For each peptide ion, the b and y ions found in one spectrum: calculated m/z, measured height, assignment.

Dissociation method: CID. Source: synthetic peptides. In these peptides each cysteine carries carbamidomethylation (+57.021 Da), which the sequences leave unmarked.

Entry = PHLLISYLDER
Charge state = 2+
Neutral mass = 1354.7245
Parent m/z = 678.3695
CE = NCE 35
mz | Abundance | assignment
235.119 | 67 | b2
304.162 | 55 | y2
348.203 | 22 | b3
391.688 | 4 | y6 2+
419.188 | 8 | y3
461.287 | 31 | b4
532.273 | 10 | y4
561.314 | 4 | y9 2+
574.371 | 51 | b5
591.314 | 29 | b10 2+
629.843 | 71 | y10 2+
661.403 | 22 | b6
695.336 | 24 | y5
782.368 | 96 | y6
824.466 | 10 | b7
895.452 | 86 | y7
937.551 | 12 | b8
1008.536 | 94 | y8
1052.578 | 63 | b9
1121.620 | 100 | y9
1181.620 | 8 | b10

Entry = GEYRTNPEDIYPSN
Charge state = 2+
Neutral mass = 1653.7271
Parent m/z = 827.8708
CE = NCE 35
mz | Abundance | assignment
317.146 | 37 | y3
480.209 | 33 | y4
506.236 | 2 | b4
588.270 | 2 | b10 2+
593.293 | 2 | y5
607.283 | 1 | b5
669.802 | 7 | b11 2+
708.320 | 2 | y6
718.328 | 5 | b12 2+
721.326 | 12 | b6
734.839 | 2 | y12 2+
761.844 | 13 | b13 2+
934.415 | 10 | y8
947.422 | 5 | b8
1062.449 | 8 | b9
1149.506 | 1 | y10
1175.533 | 55 | b10
1338.596 | 100 | b11

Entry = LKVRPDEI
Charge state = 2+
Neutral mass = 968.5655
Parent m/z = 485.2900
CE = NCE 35
mz | Abundance | assignment
242.186 | 17 | b2
261.145 | 3 | y2
341.255 | 5 | b3
355.221 | 7 | b6 2+
419.743 | 45 | b7 2+
428.748 | 56 | y7 2+
473.224 | 11 | y4
497.356 | 15 | b4
629.325 | 18 | y5
709.436 | 20 | b6
728.394 | 100 | y6
838.478 | 9 | b7
856.489 | 5 | y7

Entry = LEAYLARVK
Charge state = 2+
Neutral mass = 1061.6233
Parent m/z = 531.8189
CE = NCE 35
mz | Abundance | assignment
243.134 | 49 | b2
246.181 | 4 | y2
293.705 | 3 | y5 2+
314.171 | 28 | b3
375.237 | 5 | y6 2+
402.282 | 17 | y3
409.232 | 4 | b7 2+
410.756 | 100 | y7 2+
458.766 | 4 | b8 2+
473.319 | 53 | y4
475.277 | 33 | y8 2+
477.234 | 12 | b4
586.404 | 69 | y5
590.318 | 4 | b5
661.356 | 2 | b6
749.467 | 45 | y6
817.457 | 10 | b7
820.504 | 89 | y7
916.525 | 16 | b8
949.547 | 5 | y8

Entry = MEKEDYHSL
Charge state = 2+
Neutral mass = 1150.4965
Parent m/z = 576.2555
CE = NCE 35
mz | Abundance | assignment
219.134 | 7 | y2
261.090 | 14 | b2
356.193 | 21 | y3
382.167 | 9 | y6 2+
389.185 | 12 | b3
446.214 | 43 | y7 2+
467.192 | 59 | b7 2+
510.735 | 100 | y8 2+
518.228 | 28 | b4
519.256 | 60 | y4
633.255 | 67 | b5
634.283 | 26 | y5
763.326 | 24 | y6
796.318 | 7 | b6
891.421 | 36 | y7
933.377 | 17 | b7
1020.409 | 7 | b8

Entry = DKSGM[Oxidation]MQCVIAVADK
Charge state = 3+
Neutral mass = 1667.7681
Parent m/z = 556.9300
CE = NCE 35
mz | Abundance | assignment
216.626 | 2 | y4 2+
244.129 | 13 | b2
252.145 | 2 | y5 2+
262.140 | 7 | y2
268.113 | 1 | b5 2+
308.687 | 10 | y6 2+
331.161 | 3 | b3
333.177 | 21 | y3
358.221 | 3 | y7 2+
388.183 | 4 | b4
397.662 | 12 | b7 2+
432.245 | 29 | y4
438.236 | 10 | y8 2+
477.678 | 32 | b8 2+
502.266 | 11 | y9 2+
503.282 | 59 | y5
527.212 | 63 | b9 2+
535.218 | 37 | b5
567.786 | 2 | y10 2+
583.754 | 31 | b10 2+
616.366 | 100 | y6
619.272 | 18 | b11 2+
641.304 | 6 | y11 2+
666.259 | 8 | b6
668.807 | 21 | b12 2+
669.814 | 8 | y12 2+
704.325 | 14 | b13 2+
713.330 | 60 | y13 2+
715.435 | 35 | y7
761.839 | 10 | b14 2+
777.378 | 5 | y14 2+
794.317 | 4 | b7
875.466 | 9 | y8
954.348 | 4 | b8
1003.524 | 3 | y9
1053.416 | 9 | b9

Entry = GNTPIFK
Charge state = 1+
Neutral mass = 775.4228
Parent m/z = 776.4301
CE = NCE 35
mz | Abundance | assignment
294.181 | 18 | y2
370.172 | 2 | b4
483.256 | 4 | b5
504.318 | 100 | y4
605.366 | 16 | y5
630.325 | 13 | b6
719.409 | 3 | y6

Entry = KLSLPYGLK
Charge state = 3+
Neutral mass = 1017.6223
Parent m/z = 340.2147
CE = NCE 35
mz | Abundance | assignment
130.602 | 2 | y2 2+
147.113 | 3 | y1
159.113 | 2 | y3 2+
165.113 | 3 | b3 2+
221.655 | 1 | b4 2+
242.186 | 7 | b2
260.197 | 2 | y2
270.181 | 17 | b5 2+
289.171 | 100 | y5 2+
317.218 | 43 | y3
329.218 | 13 | b3
351.713 | 7 | b6 2+
380.224 | 3 | b7 2+
389.229 | 2 | y7 2+
436.766 | 2 | b8 2+
442.302 | 83 | b4
445.771 | 10 | y8 2+
480.282 | 42 | y4
539.355 | 24 | b5
577.334 | 23 | y5

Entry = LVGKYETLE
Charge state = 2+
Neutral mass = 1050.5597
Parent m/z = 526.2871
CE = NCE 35
mz | Abundance | assignment
213.160 | 17 | b2
261.145 | 4 | y2
362.192 | 3 | y3
396.219 | 1 | b7 2+
398.276 | 2 | b4
452.761 | 6 | b8 2+
469.745 | 6 | y8 2+
491.235 | 3 | y4
561.340 | 1 | b5
654.298 | 3 | y5
690.382 | 7 | b6
791.430 | 9 | b7
839.415 | 100 | y7
904.514 | 25 | b8
938.483 | 3 | y8

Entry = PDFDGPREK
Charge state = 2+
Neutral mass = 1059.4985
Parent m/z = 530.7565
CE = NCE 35
mz | Abundance | assignment
213.087 | 21 | b2
276.155 | 2 | y2
293.669 | 10 | y5 2+
351.182 | 1 | y6 2+
360.155 | 10 | b3
424.717 | 71 | y7 2+
432.257 | 2 | y3
457.704 | 6 | b8 2+
475.182 | 78 | b4
482.230 | 15 | y8 2+
586.331 | 100 | y5
701.358 | 15 | y6
785.358 | 3 | b7
848.426 | 31 | y7
914.400 | 5 | b8
963.453 | 6 | y8

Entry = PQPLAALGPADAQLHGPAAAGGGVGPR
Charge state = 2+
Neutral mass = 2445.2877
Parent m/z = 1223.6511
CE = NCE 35
mz | Abundance | assignment
436.255 | 2 | b4
507.293 | 3 | b5
542.305 | 2 | y6
578.330 | 7 | b6
599.326 | 5 | y7
670.363 | 5 | y8
691.414 | 10 | b7
708.379 | 2 | y16 2+
741.400 | 4 | y9
748.435 | 8 | b8
812.437 | 1 | y10
849.937 | 3 | y19 2+
878.448 | 9 | y20 2+
909.490 | 17 | y11
916.525 | 2 | b10
934.990 | 3 | y21 2+
966.512 | 49 | y12
970.508 | 8 | y22 2+
1006.027 | 4 | y23 2+
1031.552 | 16 | b11
1088.069 | 1 | b25 2+
1102.589 | 9 | b12
1103.570 | 28 | y13
1111.095 | 100 | y25 2+
1175.125 | 1 | y26 2+
1216.655 | 7 | y14
1343.732 | 4 | b14
1344.713 | 8 | y15
1415.750 | 48 | y16
1480.791 | 28 | b15
1530.777 | 7 | y17
1537.812 | 9 | b16
1601.814 | 2 | y18
1698.867 | 27 | y19
1705.902 | 2 | b18
1755.889 | 40 | y20
1776.939 | 3 | b19
1847.976 | 3 | b20
1868.973 | 9 | y21
1940.010 | 6 | y22

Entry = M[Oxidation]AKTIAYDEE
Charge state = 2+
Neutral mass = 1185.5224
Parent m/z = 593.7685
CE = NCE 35
mz | Abundance | assignment
219.080 | 2 | b2
277.103 | 5 | y2
347.175 | 1 | b3
392.130 | 21 | y3
398.207 | 2 | b7 2+
448.222 | 3 | b4
455.721 | 16 | b8 2+
520.251 | 73 | y9 2+
555.193 | 22 | y4
561.307 | 100 | b5
626.230 | 10 | y5
632.344 | 22 | b6
739.314 | 3 | y6
795.407 | 56 | b7
840.362 | 2 | y7
910.434 | 28 | b8
968.457 | 3 | y8
1039.494 | 20 | y9

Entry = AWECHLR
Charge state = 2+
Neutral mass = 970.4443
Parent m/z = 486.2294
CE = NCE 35
mz | Abundance | assignment
175.119 | 7 | y1
258.124 | 35 | b2
288.203 | 12 | y2
357.671 | 12 | y5 2+
387.166 | 6 | b3
399.174 | 1 | b6 2+
425.262 | 13 | y3
450.711 | 36 | y6 2+
547.197 | 1 | b4
585.293 | 40 | y4
684.256 | 7 | b5
714.335 | 100 | y5
797.340 | 11 | b6

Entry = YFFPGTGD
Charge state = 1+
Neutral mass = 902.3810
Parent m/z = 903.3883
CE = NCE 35
mz | Abundance | assignment
292.114 | 1 | y3
446.188 | 100 | y5
593.257 | 36 | y6
612.282 | 3 | b5
713.329 | 12 | b6
770.351 | 5 | b7